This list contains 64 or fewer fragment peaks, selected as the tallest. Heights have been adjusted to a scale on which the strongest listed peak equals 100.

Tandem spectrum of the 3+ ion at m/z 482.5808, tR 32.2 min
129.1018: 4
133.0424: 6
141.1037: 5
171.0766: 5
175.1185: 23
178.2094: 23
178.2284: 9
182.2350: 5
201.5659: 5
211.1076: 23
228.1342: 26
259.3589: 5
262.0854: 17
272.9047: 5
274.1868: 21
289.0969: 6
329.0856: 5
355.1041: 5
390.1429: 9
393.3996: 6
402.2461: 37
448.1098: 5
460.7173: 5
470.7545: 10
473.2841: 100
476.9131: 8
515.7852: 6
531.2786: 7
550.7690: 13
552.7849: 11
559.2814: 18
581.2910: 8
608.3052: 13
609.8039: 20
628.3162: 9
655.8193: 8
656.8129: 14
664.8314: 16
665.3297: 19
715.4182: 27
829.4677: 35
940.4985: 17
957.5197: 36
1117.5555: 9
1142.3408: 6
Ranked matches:
- VQTC(+57.02)QNK(+114.04)AQVR, 99%
Formula: C57H100N22O20S; Calculated mass: 1444.7205 Da; Error: +0.1 ppm; Intensity explained: 74%; Bond coverage: 9 of 10; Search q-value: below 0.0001; Observed mass: 1444.721 Da; Order taken from the database: V1-Q2
Peak annotations: 133.0424 imm. C(cam), 175.1185 y1, 211.1076 b2-NH3, 228.1342 b2, 262.0854 int TC(+57.02), 274.1868 y2, 289.0969 int C(+57.02)Q, 390.1429 int QTC(+57.02), 402.2461 y3, 470.7545 y7-NH3++, 473.2841 y4, 476.9131 parent-NH3+++, 550.7690 y8-NH3++, 559.2814 y8++, 609.8039 y9++, 664.8314 y10-H2O++, 665.3297 y10-NH3++, 715.4182 y5, 829.4677 y6, 940.4985 y7-NH3, 957.5197 y7, 1117.5555 y8

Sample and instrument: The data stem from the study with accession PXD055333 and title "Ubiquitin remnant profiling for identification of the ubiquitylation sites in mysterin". The specimen is from Homo sapiens. Recorded for this sample: strain: HEK293T; material: cells; extract: K-ε-GG ubiquitin remnant peptide enrichment. Digestion: trypsin. Acquired on Orbitrap Fusion Lumos with HCD.